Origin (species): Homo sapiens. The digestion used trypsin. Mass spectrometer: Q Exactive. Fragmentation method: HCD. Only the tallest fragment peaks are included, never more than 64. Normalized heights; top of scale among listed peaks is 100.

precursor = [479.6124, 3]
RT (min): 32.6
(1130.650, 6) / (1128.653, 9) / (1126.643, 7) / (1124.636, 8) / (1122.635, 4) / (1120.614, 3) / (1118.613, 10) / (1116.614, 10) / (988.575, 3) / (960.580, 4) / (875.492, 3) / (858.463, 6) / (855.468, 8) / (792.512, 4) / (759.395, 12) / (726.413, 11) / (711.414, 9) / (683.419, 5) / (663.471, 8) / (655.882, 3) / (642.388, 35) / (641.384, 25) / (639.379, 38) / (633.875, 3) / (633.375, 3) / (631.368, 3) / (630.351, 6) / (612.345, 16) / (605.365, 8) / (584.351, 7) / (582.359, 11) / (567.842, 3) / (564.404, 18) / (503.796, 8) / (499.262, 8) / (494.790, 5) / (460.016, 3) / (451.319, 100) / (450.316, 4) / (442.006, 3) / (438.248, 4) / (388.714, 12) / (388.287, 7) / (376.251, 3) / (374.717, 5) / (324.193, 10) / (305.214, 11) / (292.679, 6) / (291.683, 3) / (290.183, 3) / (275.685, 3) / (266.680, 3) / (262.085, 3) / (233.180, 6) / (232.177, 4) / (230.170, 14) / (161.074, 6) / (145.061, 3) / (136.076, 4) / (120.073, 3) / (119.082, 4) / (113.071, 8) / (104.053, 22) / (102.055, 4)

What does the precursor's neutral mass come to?
In daltons, 1435.815, from (m/z − 1.00728) × 3.

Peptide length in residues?
10 residues.

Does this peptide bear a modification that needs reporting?
Yes. Reportable: a TMTpro tag on K10.

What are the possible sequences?
#1 VNREIVSGMK(tmtpro): confident, 99%

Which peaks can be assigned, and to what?
102.055: Imm-E, 104.053: Imm-M, 291.683: y2++, 305.214: whole tag, 451.319: y1, 499.262: b4, 582.359: y2, 584.351: a5, 612.345: b5, 639.379: y3, 683.419: a6, 711.414: b6, 726.413: y4, 855.468: b8